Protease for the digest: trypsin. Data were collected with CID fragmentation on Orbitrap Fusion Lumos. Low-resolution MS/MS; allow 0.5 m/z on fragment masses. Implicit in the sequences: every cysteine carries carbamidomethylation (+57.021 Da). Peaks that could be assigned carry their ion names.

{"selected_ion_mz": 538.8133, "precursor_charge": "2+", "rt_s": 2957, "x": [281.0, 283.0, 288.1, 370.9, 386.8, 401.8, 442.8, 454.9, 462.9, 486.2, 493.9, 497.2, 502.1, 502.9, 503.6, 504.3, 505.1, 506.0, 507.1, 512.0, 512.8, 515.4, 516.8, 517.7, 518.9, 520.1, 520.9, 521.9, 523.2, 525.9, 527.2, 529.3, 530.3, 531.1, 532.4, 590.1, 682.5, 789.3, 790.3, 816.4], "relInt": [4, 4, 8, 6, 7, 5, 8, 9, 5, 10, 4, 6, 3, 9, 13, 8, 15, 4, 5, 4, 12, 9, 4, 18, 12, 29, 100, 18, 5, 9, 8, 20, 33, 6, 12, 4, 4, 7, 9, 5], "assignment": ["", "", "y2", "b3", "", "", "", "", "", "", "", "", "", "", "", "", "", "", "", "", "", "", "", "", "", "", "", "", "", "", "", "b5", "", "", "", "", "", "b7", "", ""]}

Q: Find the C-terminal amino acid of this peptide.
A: Arginine [R].

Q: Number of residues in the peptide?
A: Number of residues: 9.

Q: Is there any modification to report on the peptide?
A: Negative.

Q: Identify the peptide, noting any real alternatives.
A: RVDGTFLLR
Confidence: probable

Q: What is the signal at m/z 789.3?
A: m/z 789.3 is b7: the first 7 residues (RVDGTFL), charge 1+.

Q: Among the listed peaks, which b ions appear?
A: b3, b5 and b7.

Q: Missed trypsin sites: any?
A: Number missed: 1, directly after R1.